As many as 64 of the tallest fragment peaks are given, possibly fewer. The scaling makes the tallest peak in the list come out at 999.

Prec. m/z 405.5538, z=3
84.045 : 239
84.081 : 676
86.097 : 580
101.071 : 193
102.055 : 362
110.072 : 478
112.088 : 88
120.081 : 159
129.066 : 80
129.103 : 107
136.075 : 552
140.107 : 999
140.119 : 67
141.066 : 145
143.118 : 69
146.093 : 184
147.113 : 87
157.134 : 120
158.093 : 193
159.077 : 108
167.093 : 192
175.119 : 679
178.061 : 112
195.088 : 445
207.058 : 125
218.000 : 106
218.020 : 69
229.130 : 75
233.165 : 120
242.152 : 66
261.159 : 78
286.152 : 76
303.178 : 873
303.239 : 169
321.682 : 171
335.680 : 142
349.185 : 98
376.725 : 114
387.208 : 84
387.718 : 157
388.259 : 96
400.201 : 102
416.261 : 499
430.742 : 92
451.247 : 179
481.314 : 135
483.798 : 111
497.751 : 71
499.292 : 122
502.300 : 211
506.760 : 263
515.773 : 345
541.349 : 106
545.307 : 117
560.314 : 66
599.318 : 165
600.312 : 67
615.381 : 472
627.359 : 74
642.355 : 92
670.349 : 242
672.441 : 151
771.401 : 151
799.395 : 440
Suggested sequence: K(prop)EREAELGAR (highly likely)
Modified residues: propionylation on K1; Theoretical neutral mass: 1213.6415 Da; Explained intensity: 44%; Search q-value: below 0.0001; Residues whose order the peaks leave open: R3-E4, G8-A9
Ions assigned: 303.178 is y3; 175.119 is y1; 86.097 is imm. L/I; 416.261 is y4; 799.395 is b6; 102.055 is imm. E; 515.773 is y9++; 506.760 is y9-H2O++; 670.349 is b5; 84.045 is imm. E-H2O; 158.093 is y1-NH3; 451.247 is y8++; 599.318 is b4; 771.401 is a6; 335.680 is b5++; 157.134 is a1; 545.307 is y5; 400.201 is b6++; 642.355 is a5; 112.088 is imm. R-NH3; 286.152 is y3-NH3; 229.130 is y2-NH3; 242.152 is internal LGA

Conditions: Biological source: Homo sapiens. Experimental condition: strain: U2OS; material: cells (histone gel bands from total extract). Protein cleavage by trypsin. The instrument was Q Exactive HF, and the fragmentation method was HCD.